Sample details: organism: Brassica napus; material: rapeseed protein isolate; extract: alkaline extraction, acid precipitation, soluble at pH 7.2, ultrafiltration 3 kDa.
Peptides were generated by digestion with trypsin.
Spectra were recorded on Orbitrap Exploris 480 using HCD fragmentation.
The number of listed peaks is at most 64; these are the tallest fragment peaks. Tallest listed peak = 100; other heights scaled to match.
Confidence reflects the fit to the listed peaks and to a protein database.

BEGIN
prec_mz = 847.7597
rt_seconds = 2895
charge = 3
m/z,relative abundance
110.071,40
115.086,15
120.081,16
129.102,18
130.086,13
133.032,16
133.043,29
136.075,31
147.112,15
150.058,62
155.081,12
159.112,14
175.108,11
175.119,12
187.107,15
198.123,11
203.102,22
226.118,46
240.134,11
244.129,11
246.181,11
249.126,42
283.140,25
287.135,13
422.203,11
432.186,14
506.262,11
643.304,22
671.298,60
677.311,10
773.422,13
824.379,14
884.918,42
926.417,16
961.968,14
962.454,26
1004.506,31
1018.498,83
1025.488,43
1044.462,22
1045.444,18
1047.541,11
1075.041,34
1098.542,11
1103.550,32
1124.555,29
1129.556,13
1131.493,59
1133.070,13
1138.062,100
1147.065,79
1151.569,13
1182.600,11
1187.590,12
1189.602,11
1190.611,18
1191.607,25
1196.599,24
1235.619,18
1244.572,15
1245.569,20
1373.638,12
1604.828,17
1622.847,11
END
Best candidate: TTTTEHPSAVVEETERPGIIGSVM (confidence 0.90)
Elemental formula: C107H177N29O40S
Explained intensity: 59%
Bond coverage: 12 of 23
Species: Brassica napus
Measured neutral mass: 2540.257 Da
Specificity: one end was not made by the enzyme
Stretches of unproven order: T3-E5, P7-A9, E12-R16, P17-I19
Explained peaks:
110.071: immonium H
150.058: y1
155.081: int(PG)
159.112: int(SV-CO)
175.108: a2
187.107: int(SV)
203.102: b2
226.118: int(GSV-H2O)
244.129: int(GSV)
249.126: y2
506.262: y5
643.304: a6
671.298: b6
773.422: y8
884.918: b16 2+
926.417: b9
1004.506: y19 2+
1018.498: b19 2+
1025.488: b10
1075.041: b20 2+
1103.550: b21 2+
1124.555: b11
1138.062: b22-H2O 2+
1147.065: b22 2+
1187.590: b23-H2O 2+
1196.599: b23 2+